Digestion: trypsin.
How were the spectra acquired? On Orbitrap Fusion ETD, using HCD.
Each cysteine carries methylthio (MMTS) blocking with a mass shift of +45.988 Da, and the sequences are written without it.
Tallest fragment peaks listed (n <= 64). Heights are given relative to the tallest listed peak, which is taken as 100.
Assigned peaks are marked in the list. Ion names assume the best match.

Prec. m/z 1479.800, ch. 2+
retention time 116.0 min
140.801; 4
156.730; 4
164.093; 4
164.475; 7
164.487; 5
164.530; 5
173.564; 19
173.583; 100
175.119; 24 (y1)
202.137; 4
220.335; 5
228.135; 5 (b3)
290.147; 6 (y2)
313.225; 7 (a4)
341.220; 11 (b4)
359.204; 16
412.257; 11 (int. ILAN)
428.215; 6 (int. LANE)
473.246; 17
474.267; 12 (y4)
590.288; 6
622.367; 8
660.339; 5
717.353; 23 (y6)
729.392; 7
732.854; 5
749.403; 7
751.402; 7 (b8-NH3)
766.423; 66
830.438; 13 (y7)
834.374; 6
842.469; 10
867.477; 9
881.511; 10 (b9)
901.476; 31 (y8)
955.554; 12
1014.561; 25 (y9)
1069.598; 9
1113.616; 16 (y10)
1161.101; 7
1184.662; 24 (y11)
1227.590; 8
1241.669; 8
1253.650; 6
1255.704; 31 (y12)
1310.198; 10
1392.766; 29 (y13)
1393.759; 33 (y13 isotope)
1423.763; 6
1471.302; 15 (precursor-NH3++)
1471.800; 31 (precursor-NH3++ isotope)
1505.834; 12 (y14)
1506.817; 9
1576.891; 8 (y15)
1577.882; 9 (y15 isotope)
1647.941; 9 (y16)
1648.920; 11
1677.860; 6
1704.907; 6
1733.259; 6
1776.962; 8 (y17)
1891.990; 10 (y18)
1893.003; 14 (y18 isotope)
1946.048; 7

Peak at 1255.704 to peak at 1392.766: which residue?
Gap: 137.062 | Match: histidine (H) | Residue mass: 137.059

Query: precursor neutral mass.
Multiplying (m/z − 1.00728) by 2 gives a neutral mass of 2957.585 Da.

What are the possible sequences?
IGGILANELSVDEAALHAAVIAINEAIDR
Confidence: 98%

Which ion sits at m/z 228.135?
The signal at m/z 228.135 is annotated b3: the first 3 residues (IGG), charge 1+.